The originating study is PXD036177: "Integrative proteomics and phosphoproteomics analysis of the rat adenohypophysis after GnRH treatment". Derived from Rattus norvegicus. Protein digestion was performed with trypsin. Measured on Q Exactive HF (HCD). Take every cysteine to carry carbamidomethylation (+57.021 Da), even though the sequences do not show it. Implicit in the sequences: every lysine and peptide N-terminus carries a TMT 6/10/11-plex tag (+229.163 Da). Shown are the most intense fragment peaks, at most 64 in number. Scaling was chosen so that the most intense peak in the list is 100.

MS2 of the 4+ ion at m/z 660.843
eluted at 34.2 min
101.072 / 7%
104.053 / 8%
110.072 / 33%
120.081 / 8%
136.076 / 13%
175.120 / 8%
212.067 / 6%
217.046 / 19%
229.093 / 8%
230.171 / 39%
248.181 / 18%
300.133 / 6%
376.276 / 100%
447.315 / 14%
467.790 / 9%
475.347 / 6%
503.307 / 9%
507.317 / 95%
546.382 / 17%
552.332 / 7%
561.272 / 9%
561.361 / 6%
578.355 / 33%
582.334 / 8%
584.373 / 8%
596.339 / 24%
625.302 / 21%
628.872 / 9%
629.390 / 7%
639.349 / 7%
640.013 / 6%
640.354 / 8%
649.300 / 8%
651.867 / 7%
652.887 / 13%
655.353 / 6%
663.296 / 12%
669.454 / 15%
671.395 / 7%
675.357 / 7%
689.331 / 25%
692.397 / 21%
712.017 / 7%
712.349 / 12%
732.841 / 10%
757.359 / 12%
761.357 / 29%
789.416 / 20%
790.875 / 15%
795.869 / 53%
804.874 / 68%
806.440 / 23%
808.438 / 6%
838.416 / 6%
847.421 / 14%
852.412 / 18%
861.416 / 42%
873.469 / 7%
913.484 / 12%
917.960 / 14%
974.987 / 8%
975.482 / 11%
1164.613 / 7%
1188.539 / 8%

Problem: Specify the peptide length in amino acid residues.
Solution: A total of 19 residues.

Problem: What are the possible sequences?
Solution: QRENGCFQQSGSLLNNAMK (confident)

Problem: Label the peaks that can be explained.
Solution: 376.28: y1 | 507.32: y2 | 804.87: b12²⁺ | 795.87: b12-H2O²⁺ | 861.42: b13²⁺ | 230.17: whole tag | 578.36: y3 | 761.36: b11²⁺ | 689.33: b9²⁺ | 806.44: y5 | 625.30: b8²⁺ | 692.40: y4 | 789.42: y5-NH3 | 852.41: b13-H2O²⁺ | 917.96: b14²⁺ | 975.48: b15²⁺ 13C | 732.84: b10²⁺ | 561.27: b7²⁺ | 120.08: Imm-F | 104.05: Imm-M | 229.09: int(NN) | 974.99: b15²⁺ | 101.07: Imm-Q | 300.13: int(NNA)

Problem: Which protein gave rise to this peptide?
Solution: Alpha-1-macroglobulin (A1m, Q63041), residues 1089 to 1107 (not unique: other genes encoding it, 1).

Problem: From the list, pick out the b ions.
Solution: b7, b8, b9, b10, b11, b12, b13, b14 and b15.

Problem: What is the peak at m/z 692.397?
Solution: The ion y4 accounts for m/z 692.397: the last 4 residues (NAMK), charge 1+.

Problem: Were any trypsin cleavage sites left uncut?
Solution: 1, located after R2.